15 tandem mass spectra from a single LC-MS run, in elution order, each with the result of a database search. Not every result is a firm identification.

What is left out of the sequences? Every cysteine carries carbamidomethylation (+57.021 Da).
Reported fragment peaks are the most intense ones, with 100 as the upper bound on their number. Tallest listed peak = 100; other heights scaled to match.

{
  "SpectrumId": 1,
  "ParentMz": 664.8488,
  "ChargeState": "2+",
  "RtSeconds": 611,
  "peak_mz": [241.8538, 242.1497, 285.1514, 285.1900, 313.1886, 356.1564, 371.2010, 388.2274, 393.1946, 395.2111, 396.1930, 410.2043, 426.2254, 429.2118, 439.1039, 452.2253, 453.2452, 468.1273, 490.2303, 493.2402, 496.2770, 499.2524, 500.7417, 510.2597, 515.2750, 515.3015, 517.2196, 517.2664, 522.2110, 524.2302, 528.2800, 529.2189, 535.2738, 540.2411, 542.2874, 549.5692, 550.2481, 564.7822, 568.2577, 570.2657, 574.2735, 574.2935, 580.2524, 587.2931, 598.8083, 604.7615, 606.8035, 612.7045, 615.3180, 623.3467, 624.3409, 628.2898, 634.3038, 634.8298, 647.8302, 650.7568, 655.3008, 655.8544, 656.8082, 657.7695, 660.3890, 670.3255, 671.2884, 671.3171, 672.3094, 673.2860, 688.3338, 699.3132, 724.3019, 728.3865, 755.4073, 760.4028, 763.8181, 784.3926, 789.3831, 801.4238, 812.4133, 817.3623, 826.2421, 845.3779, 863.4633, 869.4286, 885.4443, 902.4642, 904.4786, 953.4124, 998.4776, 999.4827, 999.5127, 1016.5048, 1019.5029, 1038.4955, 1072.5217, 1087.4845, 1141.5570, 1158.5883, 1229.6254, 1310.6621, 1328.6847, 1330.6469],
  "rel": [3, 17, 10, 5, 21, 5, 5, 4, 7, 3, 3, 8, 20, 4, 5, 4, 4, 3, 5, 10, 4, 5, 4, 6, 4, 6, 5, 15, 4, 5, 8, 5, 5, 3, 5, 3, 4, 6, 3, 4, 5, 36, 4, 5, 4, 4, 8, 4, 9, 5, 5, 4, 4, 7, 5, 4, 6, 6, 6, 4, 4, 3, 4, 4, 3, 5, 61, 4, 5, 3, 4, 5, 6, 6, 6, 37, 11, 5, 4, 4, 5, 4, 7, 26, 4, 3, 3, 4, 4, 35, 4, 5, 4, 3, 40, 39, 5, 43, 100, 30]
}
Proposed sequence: VAAANTLNGENVR [99%]
Intensity explained: 59% | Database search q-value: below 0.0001 | Source protein: YD repeat protein (Amuc_0036, B2UL94) | Taxon: Akkermansia muciniphila | Observed mass: 1327.683 Da | Residues the ladder does not order: N11-R13
Fragment annotation: y3 388.2274 | y4 517.2664 | y5 574.2935 | y6 688.3338 | y7 801.4238 | y8 902.4642 | y9 1016.5048 | y11 1158.5883 | y12 1229.6254 | y12(2+) 615.3180 | b3 242.1497 | b4 313.1886 | b6 528.2800 | b8 755.4073 | b9 812.4133 | y3-17 371.2010 | y4-18 499.2524 | y6-18 670.3255 | y6-17 671.3171 | y7-17 784.3926 | y8-17 885.4443 | y9-17 999.4827 | y10-18(2+) 535.2738 | y11-17 1141.5570 | y12-17(2+) 606.8035 | b5-17 410.2043 | b6-18 510.2597 | b7-18 623.3467 | b7-17 624.3409 | b11-17 1038.4955 | a4 285.1900 | p-18(2+) 655.8544 | p 1328.6847

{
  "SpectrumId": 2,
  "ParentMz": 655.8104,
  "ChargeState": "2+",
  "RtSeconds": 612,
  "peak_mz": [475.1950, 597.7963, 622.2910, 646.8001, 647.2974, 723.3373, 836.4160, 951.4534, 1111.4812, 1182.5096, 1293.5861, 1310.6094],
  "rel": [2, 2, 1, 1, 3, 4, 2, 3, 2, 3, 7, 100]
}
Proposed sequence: KACDITNEGFR [99%]
Intensity explained: 93% | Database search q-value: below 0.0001 | Source protein: Xaa-Pro aminopeptidase (Amuc_1106, B2UR47) | Taxon: Akkermansia muciniphila | Observed mass: 1309.606 Da | Residues the ladder does not order: N7-R11
Fragment annotation: y5 622.2910 | y6 723.3373 | y7 836.4160 | y8 951.4534 | y9 1111.4812 | y10 1182.5096 | b4 475.1950 | p-18(2+) 646.8001 | p-17(2+) 647.2974 | p 1310.6094

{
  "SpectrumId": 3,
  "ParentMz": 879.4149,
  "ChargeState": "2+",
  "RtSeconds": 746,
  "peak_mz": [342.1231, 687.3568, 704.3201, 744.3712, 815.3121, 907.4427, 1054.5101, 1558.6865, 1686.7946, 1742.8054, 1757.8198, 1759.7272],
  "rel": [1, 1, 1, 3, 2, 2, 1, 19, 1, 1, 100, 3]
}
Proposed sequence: AKPDEYFYGGGVQNGR [90%]
Intensity explained: 95% | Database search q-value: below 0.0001 | Source protein: Glycoside hydrolase family 31 (Amuc_1008, B2UQU9) | Taxon: Akkermansia muciniphila | Observed mass: 1756.815 Da | Residues the ladder does not order: P3-Y6, G10-R16
Fragment annotation: y7 687.3568 | y8 744.3712 | y9 907.4427 | y10 1054.5101 | y14 1558.6865 | y15 1686.7946 | b6 704.3201 | p 1757.8198

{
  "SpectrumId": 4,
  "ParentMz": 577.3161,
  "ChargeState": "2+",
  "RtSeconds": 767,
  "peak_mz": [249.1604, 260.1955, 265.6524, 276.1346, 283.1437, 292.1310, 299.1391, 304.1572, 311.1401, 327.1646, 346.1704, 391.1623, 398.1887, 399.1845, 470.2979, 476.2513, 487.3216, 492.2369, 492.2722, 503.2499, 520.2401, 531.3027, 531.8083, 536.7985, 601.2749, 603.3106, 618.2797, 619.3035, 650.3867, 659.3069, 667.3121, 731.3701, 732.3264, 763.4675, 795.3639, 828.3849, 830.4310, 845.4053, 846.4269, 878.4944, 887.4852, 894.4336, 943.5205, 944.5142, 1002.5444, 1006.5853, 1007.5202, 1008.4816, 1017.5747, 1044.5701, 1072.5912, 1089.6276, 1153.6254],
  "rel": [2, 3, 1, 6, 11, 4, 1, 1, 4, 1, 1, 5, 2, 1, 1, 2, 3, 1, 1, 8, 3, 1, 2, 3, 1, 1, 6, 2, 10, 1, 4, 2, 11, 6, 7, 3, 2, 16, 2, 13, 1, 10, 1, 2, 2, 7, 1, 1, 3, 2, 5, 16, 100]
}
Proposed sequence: M[Oxidation]KDIYQVIK [99%]
Intensity explained: 61% | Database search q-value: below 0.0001 | Source protein: Large ribosomal subunit protein uL23 (rplW, B2UMT8) | Taxon: Akkermansia muciniphila | Observed mass: 1152.618 Da | Residues the ladder does not order: none
Fragment annotation: y2 260.1955 | y4 487.3216 | y5 650.3867 | y6 763.4675 | y7 878.4944 | y8 1006.5853 | b2 276.1346 | b3 391.1623 | b5 667.3121 | b6 795.3639 | b6(2+) 398.1887 | b7 894.4336 | b8 1007.5202 | y4-17 470.2979 | b3-64 327.1646 | b5-64 603.3106 | b6-64 731.3701 | b7-64 830.4310 | b8-64 943.5205 | p 1153.6254 | internal DIYQ 520.2401

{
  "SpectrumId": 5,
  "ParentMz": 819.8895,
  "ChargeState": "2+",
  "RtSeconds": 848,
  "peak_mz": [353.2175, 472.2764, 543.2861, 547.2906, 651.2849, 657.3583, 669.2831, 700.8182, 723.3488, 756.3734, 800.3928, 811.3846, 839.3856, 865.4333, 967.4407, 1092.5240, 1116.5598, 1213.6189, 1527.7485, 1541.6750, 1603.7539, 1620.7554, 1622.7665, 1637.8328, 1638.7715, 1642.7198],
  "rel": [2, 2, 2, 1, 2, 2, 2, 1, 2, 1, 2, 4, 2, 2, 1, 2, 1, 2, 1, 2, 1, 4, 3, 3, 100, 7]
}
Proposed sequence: KWLDEQGISYEDR [90%]
Intensity explained: 74% | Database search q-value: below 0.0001 | Source protein: Arsenate reductase and related (Amuc_0237, B2UMD1) | Taxon: Akkermansia muciniphila | Observed mass: 1637.764 Da | Residues the ladder does not order: K1-D4, G7-I8, S9-R13
Fragment annotation: y5 669.2831 | y7 839.3856 | y8 967.4407 | b4 543.2861 | b6 800.3928 | p-17(2+) 811.3846 | p 1638.7715

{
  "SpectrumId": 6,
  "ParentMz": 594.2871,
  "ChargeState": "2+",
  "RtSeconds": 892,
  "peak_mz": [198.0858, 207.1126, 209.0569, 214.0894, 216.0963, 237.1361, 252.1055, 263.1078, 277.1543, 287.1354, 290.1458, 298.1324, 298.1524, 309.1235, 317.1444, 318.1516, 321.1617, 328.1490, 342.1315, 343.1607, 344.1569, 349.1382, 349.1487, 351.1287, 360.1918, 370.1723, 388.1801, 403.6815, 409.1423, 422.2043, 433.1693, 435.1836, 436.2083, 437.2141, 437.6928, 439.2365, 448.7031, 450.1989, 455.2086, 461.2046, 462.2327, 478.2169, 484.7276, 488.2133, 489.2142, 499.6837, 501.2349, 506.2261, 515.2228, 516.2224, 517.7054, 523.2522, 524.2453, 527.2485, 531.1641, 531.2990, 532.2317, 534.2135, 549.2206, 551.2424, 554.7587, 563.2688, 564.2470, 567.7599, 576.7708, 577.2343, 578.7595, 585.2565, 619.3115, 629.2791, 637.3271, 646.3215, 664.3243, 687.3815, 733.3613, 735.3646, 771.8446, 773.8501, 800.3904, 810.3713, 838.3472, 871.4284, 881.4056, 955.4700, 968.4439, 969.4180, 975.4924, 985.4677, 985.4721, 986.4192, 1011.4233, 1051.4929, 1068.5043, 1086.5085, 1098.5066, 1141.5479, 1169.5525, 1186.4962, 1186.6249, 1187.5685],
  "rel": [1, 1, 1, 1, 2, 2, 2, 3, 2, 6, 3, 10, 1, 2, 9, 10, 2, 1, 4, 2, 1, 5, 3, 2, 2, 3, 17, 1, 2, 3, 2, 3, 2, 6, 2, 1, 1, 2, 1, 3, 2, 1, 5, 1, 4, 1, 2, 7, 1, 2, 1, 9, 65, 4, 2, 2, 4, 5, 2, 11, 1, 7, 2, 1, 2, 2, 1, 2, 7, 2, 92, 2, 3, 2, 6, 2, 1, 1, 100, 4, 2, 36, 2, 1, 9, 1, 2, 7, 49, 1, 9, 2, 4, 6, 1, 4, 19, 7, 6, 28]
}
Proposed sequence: TTNAYISFDR [99%]
Intensity explained: 71% | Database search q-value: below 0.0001 | Source protein: Glutamyl-tRNA(Gln) amidotransferase subunit A (gatA, B2UMP4) | Taxon: Akkermansia muciniphila | Observed mass: 1186.560 Da | Residues the ladder does not order: D9-R10
Fragment annotation: y2 290.1458 | y3 437.2141 | y4 524.2453 | y5 637.3271 | y6 800.3904 | y7 871.4284 | y8 985.4721 | y9 1086.5085 | b3 317.1444 | b4 388.1801 | b5 551.2424 | b6 664.3243 | y4-18 506.2261 | y5-18 619.3115 | y8-17 968.4439 | y8-17(2+) 484.7276 | y9-18 1068.5043 | b4-18 370.1723 | b5-17 534.2135 | b6-18 646.3215 | b8-17 881.4056 | a5 523.2522 | p 1187.5685 | internal TN-18 198.0858 | internal TN 216.0963 | internal YI 277.1543 | internal TNA 287.1354 | internal NAY 349.1487 | internal TNAY 450.1989 | internal NAYI 462.2327

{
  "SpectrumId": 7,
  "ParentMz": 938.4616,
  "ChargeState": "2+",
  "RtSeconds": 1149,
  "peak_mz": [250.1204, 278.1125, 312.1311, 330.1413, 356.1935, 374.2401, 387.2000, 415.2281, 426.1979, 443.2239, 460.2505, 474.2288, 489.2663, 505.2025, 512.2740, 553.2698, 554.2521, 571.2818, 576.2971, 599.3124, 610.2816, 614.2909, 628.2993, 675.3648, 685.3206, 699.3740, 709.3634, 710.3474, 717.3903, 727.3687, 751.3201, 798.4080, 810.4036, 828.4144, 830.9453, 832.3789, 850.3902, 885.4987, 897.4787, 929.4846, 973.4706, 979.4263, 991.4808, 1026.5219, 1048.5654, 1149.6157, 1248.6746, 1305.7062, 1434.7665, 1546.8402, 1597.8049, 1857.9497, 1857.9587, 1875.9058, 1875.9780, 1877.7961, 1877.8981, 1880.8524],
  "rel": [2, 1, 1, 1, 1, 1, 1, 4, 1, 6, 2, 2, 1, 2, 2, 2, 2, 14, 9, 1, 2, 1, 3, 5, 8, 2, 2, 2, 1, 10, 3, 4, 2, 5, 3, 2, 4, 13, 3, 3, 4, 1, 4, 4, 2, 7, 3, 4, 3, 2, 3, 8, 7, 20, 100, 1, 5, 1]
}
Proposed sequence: NYSSADLVEVINPSPDR [90%]
Intensity explained: 23% | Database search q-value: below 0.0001 | Source protein: RNA methyltransferase, TrmA family (Amuc_0850, B2UQE8) | Taxon: Akkermansia muciniphila | Observed mass: 1874.909 Da | Residues the ladder does not order: N1-Y2, S3-L7, P15-R17
Fragment annotation: y3 387.2000 | y4 474.2288 | y5 571.2818 | y6 685.3206 | y7 798.4080 | y8 897.4787 | y9 1026.5219 | b2 278.1125 | b7 751.3201 | b8 850.3902 | b9 979.4263 | y5-18 553.2698 | y5-17 554.2521 | b5-18 505.2025 | b8-18 832.3789 | a2 250.1204 | p 1875.9058
Further peaks fit a co-eluting peptide: SQGGIQGVTYPIVSDINK, 2+, precursor 938.49. Ions: b4 330.1413 | y3 374.2401 | b5 443.2239 | y4 489.2663 | y5 576.2971 | b7 628.2993 | y6 675.3648 | b8 727.3687 | b9 828.4144 | y8 885.4987 | b10 991.4808 | y9 1048.5654 | y10 1149.6157 | y11 1248.6746 | y12 1305.7062 | y14 1546.8402

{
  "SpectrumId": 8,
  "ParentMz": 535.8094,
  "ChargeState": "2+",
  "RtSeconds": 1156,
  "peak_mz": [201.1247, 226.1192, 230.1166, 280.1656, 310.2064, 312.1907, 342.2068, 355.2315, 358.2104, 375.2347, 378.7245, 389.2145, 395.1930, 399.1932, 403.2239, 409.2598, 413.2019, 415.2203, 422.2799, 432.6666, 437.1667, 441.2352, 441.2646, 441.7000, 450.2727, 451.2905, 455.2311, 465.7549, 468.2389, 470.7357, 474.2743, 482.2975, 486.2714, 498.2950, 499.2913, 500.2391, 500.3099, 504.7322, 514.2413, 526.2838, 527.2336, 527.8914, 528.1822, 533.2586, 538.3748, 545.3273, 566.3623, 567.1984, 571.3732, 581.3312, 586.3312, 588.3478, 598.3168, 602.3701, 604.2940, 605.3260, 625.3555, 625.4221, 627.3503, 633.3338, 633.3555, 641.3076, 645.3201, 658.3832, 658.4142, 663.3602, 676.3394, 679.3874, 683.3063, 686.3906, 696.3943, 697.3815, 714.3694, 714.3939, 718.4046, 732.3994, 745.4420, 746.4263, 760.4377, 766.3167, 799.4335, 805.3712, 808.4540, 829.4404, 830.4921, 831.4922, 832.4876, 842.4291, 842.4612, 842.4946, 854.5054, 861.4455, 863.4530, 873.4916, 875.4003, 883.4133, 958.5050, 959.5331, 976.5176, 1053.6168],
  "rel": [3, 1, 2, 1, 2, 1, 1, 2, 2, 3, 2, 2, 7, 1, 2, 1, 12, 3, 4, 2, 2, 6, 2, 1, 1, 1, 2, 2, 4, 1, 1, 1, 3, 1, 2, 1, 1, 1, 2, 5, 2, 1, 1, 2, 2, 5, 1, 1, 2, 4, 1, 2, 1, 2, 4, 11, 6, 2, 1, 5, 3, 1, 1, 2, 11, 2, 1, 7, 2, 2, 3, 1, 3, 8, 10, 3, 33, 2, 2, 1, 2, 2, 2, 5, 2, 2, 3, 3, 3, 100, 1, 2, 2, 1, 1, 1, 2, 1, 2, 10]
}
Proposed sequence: DIPSLDIVAK [98%]
Intensity explained: 46% | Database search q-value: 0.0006 | Source protein: 2-C-methyl-D-erythritol 2,4-cyclodiphosphate synthase (ispF, B2URI3) | Taxon: Akkermansia muciniphila | Observed mass: 1069.604 Da | Residues the ladder does not order: D1-I2, I7-K10
Fragment annotation: y5 545.3273 | y6 658.4142 | y7 745.4420 | y8 842.4946 | b4 413.2019 | b5 526.2838 | b6 641.3076 | b4-18 395.1930 | a2 201.1247 | internal PSLDIV 625.3555

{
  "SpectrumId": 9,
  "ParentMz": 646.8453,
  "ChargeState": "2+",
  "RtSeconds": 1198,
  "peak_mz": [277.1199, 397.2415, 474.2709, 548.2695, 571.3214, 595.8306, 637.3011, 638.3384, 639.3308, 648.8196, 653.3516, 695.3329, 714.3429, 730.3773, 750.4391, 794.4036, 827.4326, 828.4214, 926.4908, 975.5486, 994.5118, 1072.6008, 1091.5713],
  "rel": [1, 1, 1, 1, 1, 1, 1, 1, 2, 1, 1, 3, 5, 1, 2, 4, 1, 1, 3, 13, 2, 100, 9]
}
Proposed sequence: GYPPQLYDLVK [90%]
Intensity explained: 77% | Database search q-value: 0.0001 | Source protein: Redoxin domain protein (Amuc_2173, B2UPV2) | Taxon: Akkermansia muciniphila | Observed mass: 1291.676 Da | Residues the ladder does not order: G1-Y2, P4-Q5, L6-K11
Fragment annotation: y6 750.4391 | y8 975.5486 | y9 1072.6008 | p-17(2+) 638.3384 | internal PPQLYD 714.3429 | internal PQLYDL 730.3773

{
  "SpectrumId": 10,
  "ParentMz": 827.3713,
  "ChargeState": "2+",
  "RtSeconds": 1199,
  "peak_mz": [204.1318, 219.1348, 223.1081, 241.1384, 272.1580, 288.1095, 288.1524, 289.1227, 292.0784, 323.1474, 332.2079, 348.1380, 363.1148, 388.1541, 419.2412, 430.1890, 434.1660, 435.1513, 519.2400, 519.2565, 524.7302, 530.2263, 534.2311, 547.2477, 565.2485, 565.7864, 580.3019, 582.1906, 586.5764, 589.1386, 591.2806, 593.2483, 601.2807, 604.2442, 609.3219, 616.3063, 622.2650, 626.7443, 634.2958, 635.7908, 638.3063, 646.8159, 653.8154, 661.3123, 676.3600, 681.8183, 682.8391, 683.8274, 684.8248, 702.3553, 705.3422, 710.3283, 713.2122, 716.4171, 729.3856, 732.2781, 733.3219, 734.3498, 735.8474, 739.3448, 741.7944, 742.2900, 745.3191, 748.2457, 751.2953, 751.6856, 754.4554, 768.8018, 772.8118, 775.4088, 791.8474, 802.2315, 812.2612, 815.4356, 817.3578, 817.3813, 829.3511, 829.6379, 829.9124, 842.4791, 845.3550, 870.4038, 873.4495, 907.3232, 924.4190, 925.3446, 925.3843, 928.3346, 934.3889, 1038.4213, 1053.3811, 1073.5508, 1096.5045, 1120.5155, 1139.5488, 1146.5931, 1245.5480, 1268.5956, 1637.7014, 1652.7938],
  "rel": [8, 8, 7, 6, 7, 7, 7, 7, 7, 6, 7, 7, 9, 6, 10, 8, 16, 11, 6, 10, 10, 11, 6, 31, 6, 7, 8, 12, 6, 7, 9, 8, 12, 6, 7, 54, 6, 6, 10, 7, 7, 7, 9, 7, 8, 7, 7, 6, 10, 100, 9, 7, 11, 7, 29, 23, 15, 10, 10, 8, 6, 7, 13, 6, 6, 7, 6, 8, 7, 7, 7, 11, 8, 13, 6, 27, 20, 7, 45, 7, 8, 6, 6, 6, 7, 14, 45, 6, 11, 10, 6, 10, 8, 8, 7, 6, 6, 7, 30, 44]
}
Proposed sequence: CMAM[Oxidation]ACAILPEWGK [90%]
Intensity explained: 16% | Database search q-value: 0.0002 | Source protein: Phosphoribosylformylglycinamidine synthase subunit PurL (purL, B2UP02) | Taxon: Akkermansia muciniphila | Observed mass: 1652.728 Da | Residues the ladder does not order: C1-M2, M4-A5, C6-A7, E11-W12, G13-K14
Fragment annotation: y2 204.1318 | y4 519.2565 | y5 616.3063 | y6 729.3856 | y7 842.4791 | y9 1073.5508 | y12(2+) 681.8183 | b2 292.0784 | b3 363.1148 | b7 812.2612 | b8 925.3446 | b9 1038.4213 | b8-18 907.3232

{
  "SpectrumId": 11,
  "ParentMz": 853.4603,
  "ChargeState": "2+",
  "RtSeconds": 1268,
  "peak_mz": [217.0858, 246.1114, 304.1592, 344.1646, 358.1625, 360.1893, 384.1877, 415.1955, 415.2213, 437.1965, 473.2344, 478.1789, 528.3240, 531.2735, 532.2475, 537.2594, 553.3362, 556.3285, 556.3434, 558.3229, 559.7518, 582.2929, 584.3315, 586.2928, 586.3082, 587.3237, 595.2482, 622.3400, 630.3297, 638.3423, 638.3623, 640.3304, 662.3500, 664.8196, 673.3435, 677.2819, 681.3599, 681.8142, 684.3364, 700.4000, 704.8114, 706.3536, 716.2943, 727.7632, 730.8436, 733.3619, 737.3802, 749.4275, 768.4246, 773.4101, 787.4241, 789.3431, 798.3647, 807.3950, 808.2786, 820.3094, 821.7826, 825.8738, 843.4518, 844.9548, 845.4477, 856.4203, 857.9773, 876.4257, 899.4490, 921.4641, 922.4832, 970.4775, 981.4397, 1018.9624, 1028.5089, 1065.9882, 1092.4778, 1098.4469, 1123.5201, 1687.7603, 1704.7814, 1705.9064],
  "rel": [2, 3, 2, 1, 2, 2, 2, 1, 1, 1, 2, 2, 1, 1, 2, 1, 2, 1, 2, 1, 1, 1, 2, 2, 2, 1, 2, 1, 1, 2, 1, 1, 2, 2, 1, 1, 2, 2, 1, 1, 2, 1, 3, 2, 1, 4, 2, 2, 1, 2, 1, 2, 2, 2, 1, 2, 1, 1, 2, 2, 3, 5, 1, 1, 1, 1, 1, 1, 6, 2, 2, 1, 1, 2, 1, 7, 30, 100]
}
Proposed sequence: KSDAAISLIDFQLER [90%]
Intensity explained: 44% | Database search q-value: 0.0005 | Source protein: DNA polymerase III, delta subunit (Amuc_0811, B2UQA9) | Taxon: Akkermansia muciniphila | Observed mass: 1704.906 Da | Residues the ladder does not order: K1-A5, D10-L13, E14-R15
Fragment annotation: y2 304.1592 | y6 807.3950 | b5 473.2344 | b6 586.3082 | b7 673.3435 | y13-17(2+) 737.3802 | b4-18 384.1877 | b8-18 768.4246 | a6 558.3229 | p-17(2+) 844.9548 | p 1705.9064

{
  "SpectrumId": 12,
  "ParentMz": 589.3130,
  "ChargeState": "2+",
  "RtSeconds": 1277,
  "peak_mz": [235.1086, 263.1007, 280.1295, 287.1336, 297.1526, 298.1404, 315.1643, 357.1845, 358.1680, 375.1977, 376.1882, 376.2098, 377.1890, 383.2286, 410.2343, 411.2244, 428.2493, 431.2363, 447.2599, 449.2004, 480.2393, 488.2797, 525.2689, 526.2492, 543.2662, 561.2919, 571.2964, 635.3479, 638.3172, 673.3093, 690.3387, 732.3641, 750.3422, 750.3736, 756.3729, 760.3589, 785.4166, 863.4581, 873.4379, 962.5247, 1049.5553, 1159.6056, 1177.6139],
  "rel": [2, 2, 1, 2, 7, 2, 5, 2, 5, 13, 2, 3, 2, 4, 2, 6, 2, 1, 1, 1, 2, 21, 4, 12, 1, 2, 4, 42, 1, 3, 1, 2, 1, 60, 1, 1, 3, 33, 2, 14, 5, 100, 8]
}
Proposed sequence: QSVLDFIAER [99%]
Intensity explained: 66% | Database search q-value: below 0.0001 | Source protein: Transposase IS3/IS911 family protein (Amuc_0127, B2ULS7) | Taxon: Akkermansia muciniphila | Observed mass: 1176.611 Da | Residues the ladder does not order: A8-R10
Fragment annotation: y3 375.1977 | y4 488.2797 | y5 635.3479 | y6 750.3736 | y7 863.4581 | y8 962.5247 | y9 1049.5553 | b3 315.1643 | b4 428.2493 | b6 690.3387 | y2-17 287.1336 | y3-18 357.1845 | y3-17 358.1680 | y6-18 732.3641 | b3-18 297.1526 | b3-17 298.1404 | b4-18 410.2343 | b4-17 411.2244 | b5-18 525.2689 | b5-17 526.2492 | b6-17 673.3093 | b7-18 785.4166 | p 1177.6139 | internal DF-28 235.1086 | internal DF 263.1007

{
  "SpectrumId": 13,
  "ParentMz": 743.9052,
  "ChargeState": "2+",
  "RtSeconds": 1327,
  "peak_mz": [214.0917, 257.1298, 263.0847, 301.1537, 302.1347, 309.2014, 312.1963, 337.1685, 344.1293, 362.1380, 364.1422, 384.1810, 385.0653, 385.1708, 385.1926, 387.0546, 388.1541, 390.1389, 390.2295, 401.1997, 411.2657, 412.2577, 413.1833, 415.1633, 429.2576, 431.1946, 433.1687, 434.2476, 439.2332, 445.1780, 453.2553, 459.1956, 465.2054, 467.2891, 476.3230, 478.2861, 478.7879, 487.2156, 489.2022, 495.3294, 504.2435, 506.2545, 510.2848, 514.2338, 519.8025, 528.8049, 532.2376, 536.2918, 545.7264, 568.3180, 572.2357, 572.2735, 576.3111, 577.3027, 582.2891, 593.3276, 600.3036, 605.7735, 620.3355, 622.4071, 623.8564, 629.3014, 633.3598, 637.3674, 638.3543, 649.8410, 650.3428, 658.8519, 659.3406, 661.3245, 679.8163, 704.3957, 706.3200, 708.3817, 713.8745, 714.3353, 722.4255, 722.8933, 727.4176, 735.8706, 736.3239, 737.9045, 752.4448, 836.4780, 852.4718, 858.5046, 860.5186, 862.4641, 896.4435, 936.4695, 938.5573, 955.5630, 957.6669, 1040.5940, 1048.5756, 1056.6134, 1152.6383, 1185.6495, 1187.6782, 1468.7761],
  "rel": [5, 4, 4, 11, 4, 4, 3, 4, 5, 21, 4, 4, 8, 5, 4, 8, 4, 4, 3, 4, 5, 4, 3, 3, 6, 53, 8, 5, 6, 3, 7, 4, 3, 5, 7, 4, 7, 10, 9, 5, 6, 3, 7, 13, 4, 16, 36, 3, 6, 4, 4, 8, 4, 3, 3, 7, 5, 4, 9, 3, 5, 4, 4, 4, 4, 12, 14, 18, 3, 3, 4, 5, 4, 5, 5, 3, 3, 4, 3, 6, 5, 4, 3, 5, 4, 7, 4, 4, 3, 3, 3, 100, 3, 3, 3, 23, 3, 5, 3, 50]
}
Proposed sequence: AVMETPIPLTVMGK [99%]
Intensity explained: 48% | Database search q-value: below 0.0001 | Source protein: Acyl-CoA synthetase (AMP-forming)/AMP-acid ligase II-like protein (Amuc_2161, B2UPU0) | Taxon: Akkermansia muciniphila | Observed mass: 1485.796 Da | Residues the ladder does not order: I7-T10, M12-K14
Fragment annotation: y4 434.2476 | y8 858.5046 | y9 955.5630 | y9(2+) 478.2861 | y10 1056.6134 | y10(2+) 528.8049 | y11 1185.6495 | y11(2+) 593.3276 | y12(2+) 658.8519 | y13(2+) 708.3817 | b4 431.1946 | b5 532.2376 | b6 629.3014 | b11 1152.6383 | y7-18 727.4176 | y10-18(2+) 519.8025 | y12-18(2+) 649.8410 | y12-17(2+) 650.3428 | b4-18 413.1833 | b5-18 514.2338 | a5 504.2435 | internal MET-18 344.1293 | internal MET 362.1380

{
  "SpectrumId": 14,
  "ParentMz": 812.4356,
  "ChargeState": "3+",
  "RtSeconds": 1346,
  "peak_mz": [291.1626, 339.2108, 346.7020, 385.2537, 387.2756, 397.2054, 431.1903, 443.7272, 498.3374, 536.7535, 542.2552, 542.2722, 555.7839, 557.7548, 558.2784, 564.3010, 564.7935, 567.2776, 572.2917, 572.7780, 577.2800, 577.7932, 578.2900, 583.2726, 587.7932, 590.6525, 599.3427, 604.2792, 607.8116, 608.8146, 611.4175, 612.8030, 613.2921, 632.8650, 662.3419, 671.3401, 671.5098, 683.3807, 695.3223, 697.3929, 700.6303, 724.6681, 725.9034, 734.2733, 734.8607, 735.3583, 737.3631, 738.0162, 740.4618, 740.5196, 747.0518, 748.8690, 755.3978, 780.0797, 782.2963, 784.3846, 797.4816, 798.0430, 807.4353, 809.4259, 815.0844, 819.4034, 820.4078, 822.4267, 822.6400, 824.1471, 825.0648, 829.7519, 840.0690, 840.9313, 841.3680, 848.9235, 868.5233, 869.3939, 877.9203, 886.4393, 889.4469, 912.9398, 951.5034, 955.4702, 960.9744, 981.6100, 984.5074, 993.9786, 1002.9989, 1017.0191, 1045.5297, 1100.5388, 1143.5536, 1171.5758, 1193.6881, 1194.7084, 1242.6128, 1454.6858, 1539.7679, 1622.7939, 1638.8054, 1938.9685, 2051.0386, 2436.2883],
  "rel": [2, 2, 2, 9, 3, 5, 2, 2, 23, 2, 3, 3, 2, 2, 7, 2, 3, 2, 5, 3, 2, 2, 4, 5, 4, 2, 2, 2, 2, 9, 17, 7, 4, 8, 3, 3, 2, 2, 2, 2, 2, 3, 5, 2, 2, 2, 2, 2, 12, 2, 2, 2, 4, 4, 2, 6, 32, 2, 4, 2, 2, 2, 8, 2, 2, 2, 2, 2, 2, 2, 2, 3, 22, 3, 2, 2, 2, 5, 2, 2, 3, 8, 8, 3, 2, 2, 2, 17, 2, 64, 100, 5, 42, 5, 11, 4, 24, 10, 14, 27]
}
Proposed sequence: TSQNKPVMVDAAPDLAGEILPIR [60%] / TSQNKPVMVDAAPDLAGELLPIR [35%]
The sequence fits with Ile and with Leu.
Observed mass: 2434.285 Da
Fragment annotation (best match): y3 385.2537 | y4 498.3374 | y5 611.4175 | y6 740.4618 | y7 797.4816 | y8 868.5233 | y9 981.6100 | y11 1193.6881 | y12(2+) 632.8650 | y14(2+) 725.9034 | b4 431.1903 | b7 755.3978 | b8 886.4393 | b8(2+) 443.7272 | b10 1100.5388 | b11 1171.5758 | b12 1242.6128 | b14 1454.6858 | b15(2+) 784.3846 | b16 1638.8054 | b18(2+) 912.9398 | b20 2051.0386 | b5-17 542.2552 | b11-18(2+) 577.2800 | b12-18(2+) 612.8030 | b12-17(2+) 613.2921 | b19-17(2+) 960.9744 | b20-18(2+) 1017.0191 | internal APDL 397.2054 | internal PDLAGE 583.2726

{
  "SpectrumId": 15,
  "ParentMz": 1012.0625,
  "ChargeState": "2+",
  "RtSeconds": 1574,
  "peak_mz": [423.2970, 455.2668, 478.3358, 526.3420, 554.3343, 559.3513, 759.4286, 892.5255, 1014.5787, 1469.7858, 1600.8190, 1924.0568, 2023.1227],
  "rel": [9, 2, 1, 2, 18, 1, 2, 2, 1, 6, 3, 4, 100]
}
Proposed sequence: VPILMPQLGDSIAEATVLR [90%]
Intensity explained: 99% | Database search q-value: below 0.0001 | Source protein: Dihydrolipoamide acetyltransferase component of pyruvate dehydrogenase complex (Amuc_0885, B2UQI3) | Taxon: Akkermansia muciniphila | Observed mass: 2022.110 Da | Residues the ladder does not order: P2-L4, P6-L8, G9-I12, A13-E14, A15-R19
Fragment annotation: y5 559.3513 | y7 759.4286 | y14 1469.7858 | y15 1600.8190 | y18 1924.0568 | b4 423.2970 | b5 554.3343 | b8 892.5255 | a5 526.3420 | p 2023.1227 | internal PILM 455.2668

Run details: The sample was sourced from Akkermansia muciniphila ATCC BAA-835. Sample details: strain: ATCC BAA-835; treatment: monoculture; medium: BHI base medium; material: cell pellet; time: 24 h. Proteolysis: trypsin. Run on timsTOF Pro.